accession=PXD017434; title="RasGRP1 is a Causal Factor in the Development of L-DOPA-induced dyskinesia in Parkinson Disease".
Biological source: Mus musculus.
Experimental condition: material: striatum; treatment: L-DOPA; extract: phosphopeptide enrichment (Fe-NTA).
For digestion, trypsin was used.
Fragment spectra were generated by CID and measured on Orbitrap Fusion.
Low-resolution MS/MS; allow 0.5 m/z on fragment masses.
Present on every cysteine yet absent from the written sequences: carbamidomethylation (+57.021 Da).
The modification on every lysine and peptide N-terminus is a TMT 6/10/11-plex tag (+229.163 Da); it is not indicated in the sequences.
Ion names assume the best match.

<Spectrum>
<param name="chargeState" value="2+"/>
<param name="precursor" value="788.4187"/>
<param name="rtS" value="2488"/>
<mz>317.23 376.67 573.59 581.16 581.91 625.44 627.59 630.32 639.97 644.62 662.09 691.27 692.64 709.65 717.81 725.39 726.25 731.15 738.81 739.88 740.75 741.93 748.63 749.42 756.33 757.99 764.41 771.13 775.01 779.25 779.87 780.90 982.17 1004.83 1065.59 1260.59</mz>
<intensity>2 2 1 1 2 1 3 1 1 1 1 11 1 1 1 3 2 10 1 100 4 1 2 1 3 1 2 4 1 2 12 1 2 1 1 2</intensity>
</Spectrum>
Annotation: 739.88 -> precursor-H3PO4^2
Peptide matches: {"SPPGGTHGS[Phospho]LK": "90%", "SPPGGT[Phospho]HGSLK": "10%"}
Modified residues: phosphorylation on S9
Molecular formula: C60[13C]8H113N16[15N]2O22P
Monoisotopic mass: 1574.8224 Da
Precursor mass error: +0.3 ppm
Backbone bonds with an ion: 0 of 10
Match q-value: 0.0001
Protein's organism: Mus musculus
Measured neutral mass: 1574.823 Da
Order not shown by the fragments: S1-K11